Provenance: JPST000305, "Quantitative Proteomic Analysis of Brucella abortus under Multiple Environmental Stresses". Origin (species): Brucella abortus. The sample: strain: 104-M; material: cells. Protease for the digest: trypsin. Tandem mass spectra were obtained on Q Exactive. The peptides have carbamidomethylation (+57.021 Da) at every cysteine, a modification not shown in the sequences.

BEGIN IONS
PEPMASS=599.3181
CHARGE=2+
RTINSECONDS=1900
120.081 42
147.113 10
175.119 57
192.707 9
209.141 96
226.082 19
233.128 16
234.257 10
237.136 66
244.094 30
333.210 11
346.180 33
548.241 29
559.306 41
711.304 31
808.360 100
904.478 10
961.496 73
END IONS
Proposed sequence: HVGPFTPESVK [very strong]
Chemical formula: C55H84N14O16 | Precursor mass error: +2.2 ppm | Intensity explained: 51% | Backbone bonds with an ion: 5 of 10 | Observed mass: 1196.622 Da | Order not fixed by the main ion series: H1-V2, P4-T6, P7-E8, S9-V10
Ions assigned: 120.081 is immonium F; 147.113 is y1; 209.141 is a2; 237.136 is b2; 333.210 is y3; 559.306 is y5; 904.478 is y8; 961.496 is y9